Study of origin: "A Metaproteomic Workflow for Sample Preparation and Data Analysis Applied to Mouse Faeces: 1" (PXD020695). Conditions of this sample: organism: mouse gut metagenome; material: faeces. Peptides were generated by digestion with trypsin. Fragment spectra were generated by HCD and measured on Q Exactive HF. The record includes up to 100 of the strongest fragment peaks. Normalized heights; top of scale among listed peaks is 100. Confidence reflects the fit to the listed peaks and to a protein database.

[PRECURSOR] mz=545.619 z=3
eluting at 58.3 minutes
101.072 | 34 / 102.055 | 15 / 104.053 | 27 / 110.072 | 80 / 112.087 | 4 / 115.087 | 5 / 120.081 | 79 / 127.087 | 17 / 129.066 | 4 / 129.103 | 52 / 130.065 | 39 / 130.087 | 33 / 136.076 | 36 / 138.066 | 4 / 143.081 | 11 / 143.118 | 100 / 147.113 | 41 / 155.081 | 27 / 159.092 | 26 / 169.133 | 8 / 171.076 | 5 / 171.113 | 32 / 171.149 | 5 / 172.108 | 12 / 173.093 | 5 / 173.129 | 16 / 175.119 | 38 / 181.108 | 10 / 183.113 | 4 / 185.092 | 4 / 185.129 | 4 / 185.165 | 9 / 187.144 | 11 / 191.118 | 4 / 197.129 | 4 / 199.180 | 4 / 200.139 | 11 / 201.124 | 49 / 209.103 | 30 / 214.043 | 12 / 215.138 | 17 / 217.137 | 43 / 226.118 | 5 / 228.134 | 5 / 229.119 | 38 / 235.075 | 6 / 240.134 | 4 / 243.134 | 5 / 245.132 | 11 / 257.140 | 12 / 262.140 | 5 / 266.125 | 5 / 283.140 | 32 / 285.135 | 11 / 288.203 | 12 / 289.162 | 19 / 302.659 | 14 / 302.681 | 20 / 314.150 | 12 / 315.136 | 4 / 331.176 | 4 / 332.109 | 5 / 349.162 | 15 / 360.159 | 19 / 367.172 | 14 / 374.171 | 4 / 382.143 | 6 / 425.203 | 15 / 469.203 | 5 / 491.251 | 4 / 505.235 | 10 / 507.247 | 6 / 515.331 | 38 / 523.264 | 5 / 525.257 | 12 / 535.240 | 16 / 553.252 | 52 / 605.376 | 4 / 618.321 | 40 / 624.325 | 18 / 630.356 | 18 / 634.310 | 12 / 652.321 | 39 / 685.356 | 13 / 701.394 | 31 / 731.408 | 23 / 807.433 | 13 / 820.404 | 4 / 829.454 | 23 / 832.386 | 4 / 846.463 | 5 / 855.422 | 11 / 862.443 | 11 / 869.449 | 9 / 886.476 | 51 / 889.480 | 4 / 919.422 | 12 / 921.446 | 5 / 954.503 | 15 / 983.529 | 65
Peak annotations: 175.119 = y1 +R, 288.203 = y2 +L, 515.331 = y4 +NL, 630.356 = y5 +D, 701.394 = y6 +A, 829.454 = y7 +Q, 886.476 = y8 +G, 983.529 = y9 +P, 209.103 = b2 +HA, 266.125 = b3 +G, 367.172 = b4 +T, 553.252 = b5 +W, 652.321 = b6 +V, 869.449 = y8-NH3, 349.162 = b4-H2O, 535.240 = b5-H2O, 634.310 = b6-H2O, 181.108 = a2, 525.257 = a5, 624.325 = a6, 283.140 = int PGQ, 469.203 = int PGQAD, 101.072 = Q immonium, 110.072 = H immonium, 112.087 = R-NH3 immonium, 159.092 = W immonium
Proposed sequence: HAGTWVPGQADNLLR, probability 99%
Mods: none | Monoisotopic mass: 1633.8325 Da | Explained intensity: 37% | Residues whose order the peaks leave open: H1-A2, N12-L13